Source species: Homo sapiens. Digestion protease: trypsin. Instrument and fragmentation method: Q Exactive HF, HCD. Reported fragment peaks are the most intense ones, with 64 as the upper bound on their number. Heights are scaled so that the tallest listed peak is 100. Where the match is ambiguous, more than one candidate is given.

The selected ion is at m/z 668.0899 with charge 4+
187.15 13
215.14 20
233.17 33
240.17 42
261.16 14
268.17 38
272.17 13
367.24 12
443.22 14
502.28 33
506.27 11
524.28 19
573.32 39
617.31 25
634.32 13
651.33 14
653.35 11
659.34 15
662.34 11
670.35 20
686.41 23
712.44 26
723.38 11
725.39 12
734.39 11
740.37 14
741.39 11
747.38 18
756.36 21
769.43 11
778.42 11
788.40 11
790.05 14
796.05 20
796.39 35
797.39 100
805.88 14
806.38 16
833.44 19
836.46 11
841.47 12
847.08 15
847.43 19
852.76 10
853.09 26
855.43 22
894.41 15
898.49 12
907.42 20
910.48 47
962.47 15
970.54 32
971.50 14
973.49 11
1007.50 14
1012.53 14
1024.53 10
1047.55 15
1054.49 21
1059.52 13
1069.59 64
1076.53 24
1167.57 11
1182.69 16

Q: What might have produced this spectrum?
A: LGISN(deam)HTHVVVYDGEHLGSFYAPR
How sure: 85%
Runners-up: -

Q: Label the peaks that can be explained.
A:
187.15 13 n/a
215.14 20 n/a
233.17 33 n/a
240.17 42 n/a
261.16 14 n/a
268.17 38 n/a
272.17 13 y2
367.24 12 n/a
443.22 14 n/a
502.28 33 n/a
506.27 11 y4
524.28 19 y9++
573.32 39 n/a
617.31 25 y11++
634.32 13 n/a
651.33 14 n/a
653.35 11 y5
659.34 15 n/a
662.34 11 n/a
670.35 20 n/a
686.41 23 n/a
712.44 26 n/a
723.38 11 n/a
725.39 12 n/a
734.39 11 n/a
740.37 14 y6
741.39 11 n/a
747.38 18 b14++
756.36 21 y13++
769.43 11 n/a
778.42 11 n/a
788.40 11 n/a
790.05 14 n/a
796.05 20 y21+++
796.39 35 y21+++ isotope
797.39 100 y7
805.88 14 y14++
806.38 16 y14++ isotope
833.44 19 n/a
836.46 11 n/a
841.47 12 n/a
847.08 15 n/a
847.43 19 n/a
852.76 10 y23+++
853.09 26 y23+++ isotope
855.43 22 y15++
894.41 15 n/a
898.49 12 n/a
907.42 20 n/a
910.48 47 y8
962.47 15 n/a
970.54 32 n/a
971.50 14 n/a
973.49 11 y17++
1007.50 14 n/a
1012.53 14 n/a
1024.53 10 n/a
1047.55 15 y9
1054.49 21 n/a
1059.52 13 n/a
1069.59 64 n/a
1076.53 24 n/a
1167.57 11 n/a
1182.69 16 n/a

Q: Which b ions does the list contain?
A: b14.

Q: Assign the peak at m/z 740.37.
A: You are looking at y6 at m/z 740.37, which corresponds to the last 6 residues (SFYAPR), charge 1+.